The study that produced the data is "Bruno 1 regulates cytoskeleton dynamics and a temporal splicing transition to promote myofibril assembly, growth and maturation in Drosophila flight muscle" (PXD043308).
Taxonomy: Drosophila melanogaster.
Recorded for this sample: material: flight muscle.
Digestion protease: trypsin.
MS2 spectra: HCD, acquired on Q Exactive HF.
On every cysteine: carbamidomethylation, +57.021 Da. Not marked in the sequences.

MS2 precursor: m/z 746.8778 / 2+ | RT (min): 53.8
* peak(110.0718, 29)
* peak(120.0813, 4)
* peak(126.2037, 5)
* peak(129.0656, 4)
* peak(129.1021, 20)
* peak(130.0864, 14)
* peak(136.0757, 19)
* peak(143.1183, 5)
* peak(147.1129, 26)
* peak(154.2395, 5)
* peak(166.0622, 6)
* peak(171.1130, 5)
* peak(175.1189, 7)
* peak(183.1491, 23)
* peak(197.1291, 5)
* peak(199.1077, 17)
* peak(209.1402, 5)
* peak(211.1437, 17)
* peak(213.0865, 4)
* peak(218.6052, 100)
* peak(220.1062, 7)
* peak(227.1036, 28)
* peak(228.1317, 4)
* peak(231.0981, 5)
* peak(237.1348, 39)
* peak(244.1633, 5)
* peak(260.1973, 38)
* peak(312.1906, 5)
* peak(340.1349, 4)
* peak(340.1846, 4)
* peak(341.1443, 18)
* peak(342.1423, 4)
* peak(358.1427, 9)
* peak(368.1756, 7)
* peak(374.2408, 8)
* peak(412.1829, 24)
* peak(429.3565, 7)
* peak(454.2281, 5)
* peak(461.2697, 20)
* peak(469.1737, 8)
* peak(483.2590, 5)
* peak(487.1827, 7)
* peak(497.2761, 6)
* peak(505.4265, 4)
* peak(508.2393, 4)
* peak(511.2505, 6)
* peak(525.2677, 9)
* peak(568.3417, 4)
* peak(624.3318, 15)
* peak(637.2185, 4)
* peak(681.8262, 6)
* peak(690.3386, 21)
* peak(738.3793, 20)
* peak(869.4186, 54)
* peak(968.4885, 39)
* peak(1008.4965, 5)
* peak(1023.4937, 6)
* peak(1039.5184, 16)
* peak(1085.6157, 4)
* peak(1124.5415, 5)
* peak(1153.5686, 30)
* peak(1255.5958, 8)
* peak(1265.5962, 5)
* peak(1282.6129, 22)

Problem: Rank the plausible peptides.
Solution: LPENAVMNYSNLK
ID confidence: confident

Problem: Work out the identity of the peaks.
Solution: y1-H2O (129.1021); y1-NH3 (130.0864); imm Y (136.0757); internal AV-CO (143.1183); y1 (147.1129); internal AV (171.1130); a2 (183.1491); internal PE-CO (199.1077); b2 (211.1437); internal PE (227.1036); y2 (260.1973); a3 (312.1906); b3 (340.1846); internal PEN (341.1443); y3 (374.2408); internal PENA (412.1829); b4 (454.2281); y4 (461.2697); a5 (497.2761); b5-NH3 (508.2393); internal PENAV (511.2505); b5 (525.2677); b6 (624.3318); y12-NH3++ (681.8262); y12++ (690.3386); y6 (738.3793); b8 (869.4186); y8 (968.4885); y9 (1039.5184); y10 (1153.5686); y11-NH3 (1265.5962); y11 (1282.6129)

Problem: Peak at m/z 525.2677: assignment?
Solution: m/z 525.2677 is labelled b5, which refers to the first 5 residues (LPENA), charge 1+.